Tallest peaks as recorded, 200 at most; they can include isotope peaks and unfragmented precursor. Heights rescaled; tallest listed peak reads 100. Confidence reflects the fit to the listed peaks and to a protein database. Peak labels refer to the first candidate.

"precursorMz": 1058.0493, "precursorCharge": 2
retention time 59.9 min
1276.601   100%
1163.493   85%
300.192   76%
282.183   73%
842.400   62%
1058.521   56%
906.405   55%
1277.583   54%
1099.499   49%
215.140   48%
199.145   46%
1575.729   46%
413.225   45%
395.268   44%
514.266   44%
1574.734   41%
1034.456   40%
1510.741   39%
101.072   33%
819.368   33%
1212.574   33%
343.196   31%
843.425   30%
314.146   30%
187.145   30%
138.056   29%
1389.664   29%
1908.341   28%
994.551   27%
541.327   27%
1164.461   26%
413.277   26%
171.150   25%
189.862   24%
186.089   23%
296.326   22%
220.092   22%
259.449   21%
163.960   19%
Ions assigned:
| m/z | ion |
|---|---|
| 413.23 | y5 |
| 514.27 | y6 +T |
| 819.37 | y9 +GTM(+15.99) |
| 906.41 | y10 +S |
| 1034.46 | y11 +Q |
| 1163.49 | y12 +E |
| 1276.60 | y13 +I |
| 1389.66 | y14 +I |
| 1574.73 | y16 +GQ |
| 199.15 | b2 +VV |
| 300.19 | b3 +T |
| 413.28 | b4 +L |
| 541.33 | b5 +Q |
| 842.40 | y10-CH4SO |
| 1099.50 | y12-CH4SO |
| 1510.74 | y16-CH4SO |
| 282.18 | b3-H2O |
| 395.27 | b4-H2O |
| 171.15 | a2 |
| 343.20 | internal TLQ |
| 1575.73 | y16 isotope |
Top hit: VVTLQGQIIEQSGTM(+15.99)TGGGSK(+8.01) 99%
Mods: oxidation on M15 and a heavy SILAC label on K21
Elemental formula: C81[13C]6H151N23[15N]2O33S
Theoretical neutral mass: 2114.0769 Da
Mass error: +3.4 ppm
Matched intensity: 65%
Cleavages seen: 12 of 20
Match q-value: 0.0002
Precursor neutral mass: 2114.084 Da

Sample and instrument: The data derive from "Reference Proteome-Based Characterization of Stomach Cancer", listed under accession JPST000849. The sample under study is from Homo sapiens. Sample conditions: strain: SNU-16; material: cells; health: stomach cancer; fraction: fraction 6. Digestion was done with trypsin. Tandem mass spectra were obtained on Q Exactive by means of HCD fragmentation.